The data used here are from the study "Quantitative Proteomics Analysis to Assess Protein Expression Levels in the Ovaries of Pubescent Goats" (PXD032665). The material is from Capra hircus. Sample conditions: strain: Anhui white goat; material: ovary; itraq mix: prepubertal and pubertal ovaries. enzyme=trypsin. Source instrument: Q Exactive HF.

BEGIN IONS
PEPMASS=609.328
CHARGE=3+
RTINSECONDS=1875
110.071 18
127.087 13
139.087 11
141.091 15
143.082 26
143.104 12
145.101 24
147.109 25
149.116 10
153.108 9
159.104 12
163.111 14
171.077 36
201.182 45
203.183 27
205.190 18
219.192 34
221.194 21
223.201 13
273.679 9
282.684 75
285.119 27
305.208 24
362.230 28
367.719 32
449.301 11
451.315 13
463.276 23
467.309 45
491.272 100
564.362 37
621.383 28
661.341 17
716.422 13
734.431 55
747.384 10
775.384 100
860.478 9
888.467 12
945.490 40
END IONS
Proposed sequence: [+304.2054]-GEP[+15.9949]GNIGFP[+15.9949]GP[+15.9949]K[+304.2054] 40% / something unlisted 60%
Neutral mass: 1824.962 Da
Identified fragments: 143.082 -> int(P[+15.9949]G-28), 171.077 -> int(P[+15.9949]G), 282.684 -> y2(2+), 285.119 -> int(P[+15.9949]GN), 305.208 -> tag ion, 362.230 -> b1, 367.719 -> y4(2+), 451.315 -> y1, 463.276 -> a2, 491.272 -> b2, 564.362 -> y2, 621.383 -> y3, 661.341 -> b4, 716.422 -> y4-18, 734.431 -> y4, 747.384 -> a5, 775.384 -> b5, 860.478 -> a6, 888.467 -> b6, 945.490 -> b7